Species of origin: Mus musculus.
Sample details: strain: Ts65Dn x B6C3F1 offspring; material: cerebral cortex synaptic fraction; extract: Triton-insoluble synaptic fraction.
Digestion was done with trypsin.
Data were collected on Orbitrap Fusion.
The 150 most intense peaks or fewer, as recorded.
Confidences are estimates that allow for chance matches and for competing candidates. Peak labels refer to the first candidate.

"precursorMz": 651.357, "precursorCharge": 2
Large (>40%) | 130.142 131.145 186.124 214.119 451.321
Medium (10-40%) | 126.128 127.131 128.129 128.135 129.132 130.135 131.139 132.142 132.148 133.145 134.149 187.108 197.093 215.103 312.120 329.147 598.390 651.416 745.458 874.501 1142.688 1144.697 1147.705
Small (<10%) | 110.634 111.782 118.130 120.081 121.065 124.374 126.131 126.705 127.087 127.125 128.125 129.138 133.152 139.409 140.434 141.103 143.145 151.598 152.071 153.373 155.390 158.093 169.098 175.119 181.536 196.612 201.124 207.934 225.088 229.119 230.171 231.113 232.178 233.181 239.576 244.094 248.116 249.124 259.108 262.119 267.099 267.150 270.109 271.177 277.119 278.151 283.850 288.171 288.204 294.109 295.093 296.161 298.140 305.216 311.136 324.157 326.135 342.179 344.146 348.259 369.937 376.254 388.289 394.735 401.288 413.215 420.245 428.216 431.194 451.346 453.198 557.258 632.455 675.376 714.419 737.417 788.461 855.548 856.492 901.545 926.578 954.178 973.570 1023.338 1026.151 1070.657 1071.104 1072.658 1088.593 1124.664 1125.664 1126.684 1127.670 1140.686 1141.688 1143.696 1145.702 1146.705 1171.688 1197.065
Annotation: 451.321: y1; 598.390: y2; 745.458: y3; 874.501: y4; 973.570: y5; 1088.593: y6; 214.119: b2; 329.147: b3; 428.216: b4; 557.258: b5; 856.492: y4-H2O; 197.093: b2-NH3; 311.136: b3-H2O; 312.120: b3-NH3; 186.124: a2; 187.108: int. VD-CO; 201.124: int. VE-CO; 215.103: int. VD; 229.119: int. VE; 249.124: int. EF-CO; 259.108: int. EF-H2O; 277.119: int. EF; 326.135: int. DVE-H2O; 344.146: int. DVE; 120.081: imm F; 305.216: cleaved tag; 126.128: tag reporter; 126.131: tag reporter; 127.125: tag reporter; 127.131: tag reporter; 128.125: tag reporter; 128.129: tag reporter; 128.135: tag reporter; 129.132: tag reporter; 129.138: tag reporter; 130.135: tag reporter; 130.142: tag reporter; 131.139: tag reporter; 131.145: tag reporter; 132.142: tag reporter; 132.148: tag reporter; 133.145: tag reporter; 133.152: tag reporter; 134.149: tag reporter
Best candidate: NVDVEFFK(+304.21)
Conf.: secure, 99%
Not ruled out: none
Molecular formula: C55[13C]7H93N11[15N]2O17; Theoretical neutral mass: 1300.6988 Da; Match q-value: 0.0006; Stretches of unproven order: N1-V2